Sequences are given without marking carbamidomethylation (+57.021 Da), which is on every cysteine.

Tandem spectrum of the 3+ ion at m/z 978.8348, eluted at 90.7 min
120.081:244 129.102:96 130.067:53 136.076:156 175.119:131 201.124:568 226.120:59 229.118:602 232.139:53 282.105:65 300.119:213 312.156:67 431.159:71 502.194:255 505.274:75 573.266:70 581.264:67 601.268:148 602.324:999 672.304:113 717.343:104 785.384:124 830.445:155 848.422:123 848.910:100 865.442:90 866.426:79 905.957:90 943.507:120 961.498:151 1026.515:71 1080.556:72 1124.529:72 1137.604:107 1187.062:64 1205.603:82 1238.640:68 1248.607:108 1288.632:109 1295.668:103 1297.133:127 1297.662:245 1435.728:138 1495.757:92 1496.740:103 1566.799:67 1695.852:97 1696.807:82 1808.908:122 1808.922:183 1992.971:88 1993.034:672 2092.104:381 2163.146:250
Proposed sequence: DLLPSDMAVALLEAQ[+0.9840]AGTGHIIDPATSAR (0.95)
Formula: C126H208N34O44S | Theoretical neutral mass: 2933.4804 Da | Error: +0.7 ppm | Matched intensity: 69% | Bond coverage: 20 of 28 | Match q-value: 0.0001 | From protein: Plectin (PLEC, Q15149) | Organism: Homo sapiens | Order taken from the database: D1-L2, S5-M7, Q15-A16, G19-H20, A25-A28
Fragment annotation: 175.119 y1; 505.274 y5; 602.324 y6; 717.343 y7; 830.445 y8; 943.507 y9; 1137.604 y11; 1238.640 y12; 1295.668 y13; 1495.757 y15; 1566.799 y16; 1695.852 y17; 848.422 y17 2+; 1808.908 y18; 961.498 y19 2+; 1993.034 y20; 2092.104 y21; 2163.146 y22; 1248.607 y25 2+; 1297.133 y26 2+; 229.118 b2; 1288.632 y26-NH3 2+; 201.124 a2; 300.119 internal-PSD; 431.159 internal-PSDM; 502.194 internal-PSDMA; 601.268 internal-PSDMAV

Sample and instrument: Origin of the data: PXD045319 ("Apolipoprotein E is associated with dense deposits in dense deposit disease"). The sample comes from Homo sapiens. Experimental condition: material: laser-microdissected glomeruli (FFPE kidney biopsy). Proteins were proteolysed with trypsin.